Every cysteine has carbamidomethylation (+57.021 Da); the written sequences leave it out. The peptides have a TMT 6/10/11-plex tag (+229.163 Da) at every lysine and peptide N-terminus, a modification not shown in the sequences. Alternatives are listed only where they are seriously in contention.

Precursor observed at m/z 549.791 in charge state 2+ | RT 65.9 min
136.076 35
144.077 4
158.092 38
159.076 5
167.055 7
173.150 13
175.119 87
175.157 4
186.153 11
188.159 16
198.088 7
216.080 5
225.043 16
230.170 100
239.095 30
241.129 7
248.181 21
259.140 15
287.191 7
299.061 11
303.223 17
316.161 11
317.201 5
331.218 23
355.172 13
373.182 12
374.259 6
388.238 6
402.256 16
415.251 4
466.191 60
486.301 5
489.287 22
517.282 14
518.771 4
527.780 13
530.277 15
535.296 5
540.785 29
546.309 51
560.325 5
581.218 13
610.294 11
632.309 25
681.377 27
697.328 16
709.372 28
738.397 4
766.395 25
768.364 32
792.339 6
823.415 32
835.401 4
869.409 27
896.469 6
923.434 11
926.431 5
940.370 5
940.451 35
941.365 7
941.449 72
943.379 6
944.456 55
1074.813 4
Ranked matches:
  TASGYGGTR [99%]
Modifications: only the fixed ones
Elemental formula: C43[13C]4H76N13[15N]O16
Theoretical neutral mass: 1097.5668 Da
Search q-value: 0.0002
Protein match: Store-operated calcium entry-associated regulatory factor (SARAF, Q96BY9)
Measured neutral mass: 1097.567 Da
Residues the ladder does not order: none
Peak assignments: 136.076 = immonium Y, 158.092 = y(1)-NH3, 159.076 = int(AS), 175.119 = y(1), 230.170 = whole tag, 259.140 = y(2)-NH3, 303.223 = a(1), 316.161 = y(3)-NH3, 331.218 = b(1), 373.182 = y(4)-NH3, 374.259 = a(2), 402.256 = b(2), 489.287 = b(3), 540.785 = precursor-H2O++, 546.309 = b(4), 610.294 = y(6), 681.377 = a(5), 697.328 = y(7), 709.372 = b(5), 738.397 = a(6), 766.395 = b(6), 768.364 = y(8), 823.415 = b(7)

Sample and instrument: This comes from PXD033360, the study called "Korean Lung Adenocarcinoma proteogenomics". The sample material stems from Homo sapiens. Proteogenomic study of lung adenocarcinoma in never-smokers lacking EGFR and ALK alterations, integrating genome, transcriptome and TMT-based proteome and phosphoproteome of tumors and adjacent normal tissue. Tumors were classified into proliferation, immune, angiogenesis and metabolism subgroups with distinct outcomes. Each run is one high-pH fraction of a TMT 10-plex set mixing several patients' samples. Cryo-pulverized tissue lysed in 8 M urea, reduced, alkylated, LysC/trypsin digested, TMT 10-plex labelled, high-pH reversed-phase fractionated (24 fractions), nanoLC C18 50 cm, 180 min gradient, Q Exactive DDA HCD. Conditions of this sample: material: lung tissue; clinical group: never-smoker lung adenocarcinoma without EGFR or ALK alteration; extract: tryptic peptides, high-pH reversed-phase fraction, global proteome; fraction: 4. The digesting enzyme was trypsin. Fragmentation by HCD; spectra measured on Q Exactive.